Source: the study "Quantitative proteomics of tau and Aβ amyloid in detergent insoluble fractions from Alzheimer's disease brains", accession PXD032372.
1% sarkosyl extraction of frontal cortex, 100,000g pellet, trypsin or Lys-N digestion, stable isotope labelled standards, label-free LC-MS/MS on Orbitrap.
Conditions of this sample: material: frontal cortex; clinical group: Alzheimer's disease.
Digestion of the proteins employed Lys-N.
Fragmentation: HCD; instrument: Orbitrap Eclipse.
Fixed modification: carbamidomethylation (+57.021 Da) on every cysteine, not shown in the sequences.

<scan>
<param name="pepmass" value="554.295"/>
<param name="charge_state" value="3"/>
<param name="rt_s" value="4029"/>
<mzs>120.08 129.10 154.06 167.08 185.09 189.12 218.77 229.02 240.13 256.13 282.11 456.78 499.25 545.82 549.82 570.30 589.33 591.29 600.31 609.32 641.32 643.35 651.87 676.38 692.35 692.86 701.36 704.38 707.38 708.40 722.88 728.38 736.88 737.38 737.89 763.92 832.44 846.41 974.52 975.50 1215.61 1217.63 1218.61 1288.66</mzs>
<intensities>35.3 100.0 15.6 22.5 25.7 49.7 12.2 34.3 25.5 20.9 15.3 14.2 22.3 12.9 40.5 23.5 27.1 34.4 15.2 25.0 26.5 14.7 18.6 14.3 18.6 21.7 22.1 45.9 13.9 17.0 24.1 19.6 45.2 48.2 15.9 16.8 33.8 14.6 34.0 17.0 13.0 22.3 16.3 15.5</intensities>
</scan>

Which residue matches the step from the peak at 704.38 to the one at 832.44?
For a gap of 128.06, the match is glutamine (Q), with residue mass 128.06.

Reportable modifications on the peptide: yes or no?
The answer is no.

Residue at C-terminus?
Alanine (A).

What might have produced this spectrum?
- KEWFLQAAKDPSAVA: 0.98

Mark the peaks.
189.12 -> y2; 591.29 -> b4; 704.38 -> b5; 832.44 -> b6; 974.52 -> b8; 1217.63 -> b10; 609.32 -> b10(2+); 701.36 -> b12(2+); 736.88 -> b13(2+); 240.13 -> b2-H2O; 600.31 -> b10-H2O(2+); 692.35 -> b12-H2O(2+); 256.13 -> int PSA; 120.08 -> immonium F; 737.38 -> b13(2+)+i

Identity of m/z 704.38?
Ion b5 is the peak at m/z 704.38: the first 5 residues (KEWFL), charge 1+.

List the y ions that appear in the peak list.
y2.

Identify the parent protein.
Glucose-6-phosphate isomerase (GPI, P06744), residues 226 to 240.

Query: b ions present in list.
b4, b5, b6, b8, b10, b12 and b13.